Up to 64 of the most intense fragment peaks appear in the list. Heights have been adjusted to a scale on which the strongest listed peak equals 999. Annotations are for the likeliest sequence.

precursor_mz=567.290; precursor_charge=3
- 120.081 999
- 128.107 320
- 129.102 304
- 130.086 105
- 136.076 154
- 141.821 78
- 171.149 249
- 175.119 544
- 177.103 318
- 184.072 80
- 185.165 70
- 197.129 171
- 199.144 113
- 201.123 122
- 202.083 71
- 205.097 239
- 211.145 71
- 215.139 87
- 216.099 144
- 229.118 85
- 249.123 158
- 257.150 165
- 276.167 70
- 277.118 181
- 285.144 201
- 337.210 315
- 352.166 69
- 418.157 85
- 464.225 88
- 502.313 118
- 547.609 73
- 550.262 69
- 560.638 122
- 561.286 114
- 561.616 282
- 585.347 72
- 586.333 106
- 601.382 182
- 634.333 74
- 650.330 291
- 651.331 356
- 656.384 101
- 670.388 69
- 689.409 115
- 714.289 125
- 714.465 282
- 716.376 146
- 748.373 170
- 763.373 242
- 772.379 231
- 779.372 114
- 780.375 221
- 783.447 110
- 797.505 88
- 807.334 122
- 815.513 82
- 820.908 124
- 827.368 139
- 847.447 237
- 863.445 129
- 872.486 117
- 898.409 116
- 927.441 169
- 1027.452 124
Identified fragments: y1 = 175.119 | y6 2+ = 337.210 | y13 2+ = 772.379 | b5 = 714.289 | b6 = 827.368 | b7 = 898.409 | b8 = 1027.452 | b13 2+ = 763.373 | y5-NH3 = 585.347 | y6-NH3 = 656.384 | parent-H2O 3+ = 561.286 | parent-NH3 3+ = 561.616
Proposed sequence: RC(+125.05)EEALAEAASLRR, 0.90
Elemental formula: C69H118N24O24S; Calculated mass: 1698.8472 Da; Protein match: Transport and Golgi organization protein 1 (Tango1, Q9VMA7); Residues: 1226-1239; Organism: Drosophila melanogaster; Precursor neutral mass: 1698.848 Da; Order not fixed by the main ion series: C2-A5, A9-R13

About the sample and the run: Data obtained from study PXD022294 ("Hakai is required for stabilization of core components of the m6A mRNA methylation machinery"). Species of origin: Drosophila melanogaster. The sample: strain: S2R+; material: cells; genotype: control knockdown (lacZ dsRNA). Digested with trypsin. Fragmentation by HCD; spectra measured on Q Exactive Plus.